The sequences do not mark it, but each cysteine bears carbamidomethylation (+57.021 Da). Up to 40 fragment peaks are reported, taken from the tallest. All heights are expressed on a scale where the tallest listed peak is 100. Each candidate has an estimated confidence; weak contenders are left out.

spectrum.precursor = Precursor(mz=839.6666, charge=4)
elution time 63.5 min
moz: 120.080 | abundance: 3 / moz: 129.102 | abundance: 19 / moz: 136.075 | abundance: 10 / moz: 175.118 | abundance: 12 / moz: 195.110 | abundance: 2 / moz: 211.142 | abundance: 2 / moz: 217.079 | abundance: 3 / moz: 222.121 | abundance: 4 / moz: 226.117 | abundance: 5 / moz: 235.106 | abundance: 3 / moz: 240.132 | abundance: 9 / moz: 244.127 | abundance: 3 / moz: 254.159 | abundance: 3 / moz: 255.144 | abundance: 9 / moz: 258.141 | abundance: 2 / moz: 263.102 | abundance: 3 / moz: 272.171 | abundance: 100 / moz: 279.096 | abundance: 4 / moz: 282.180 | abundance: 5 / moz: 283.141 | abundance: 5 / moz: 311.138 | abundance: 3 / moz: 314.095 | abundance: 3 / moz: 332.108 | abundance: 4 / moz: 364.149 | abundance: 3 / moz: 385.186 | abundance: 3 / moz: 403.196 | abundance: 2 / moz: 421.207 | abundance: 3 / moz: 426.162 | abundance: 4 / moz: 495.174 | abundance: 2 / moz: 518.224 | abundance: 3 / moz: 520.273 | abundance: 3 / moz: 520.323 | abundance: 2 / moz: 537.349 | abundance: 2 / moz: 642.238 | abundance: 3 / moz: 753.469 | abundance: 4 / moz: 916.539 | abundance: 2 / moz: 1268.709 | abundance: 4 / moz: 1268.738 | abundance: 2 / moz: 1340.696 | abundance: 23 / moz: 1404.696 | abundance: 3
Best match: EKYDTDFYVLDKYPLAVRPFYTM[+15.9949]PDPR (confidence 60%)
Assignments: y1 175.118, y2 272.171, b2 258.141, b3 421.207, y2-H2O 254.159, y2-NH3 255.144, b2-H2O 240.132, b3-H2O 403.196, b4-H2O 518.224, int PL 211.142, int DF-CO 235.106, int DK 244.127, int DF 263.102, int YD 279.096, int PLA 282.180, int FY 311.138, int DTD 332.108, int TDF 364.149, int YDTD 495.174, int LDKY 520.273, int PLAVR 537.349, imm(F) 120.080, imm(Y) 136.075

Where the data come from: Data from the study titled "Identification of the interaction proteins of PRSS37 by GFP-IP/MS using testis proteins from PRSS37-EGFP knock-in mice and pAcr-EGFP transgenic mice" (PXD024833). The biological material was derived from Mus musculus. Sample details: material: testis; genotype: PRSS37-EGFP knock-in heterozygous; extract: anti-GFP immunoprecipitation. Digestion: trypsin. Acquired on TripleTOF 5600.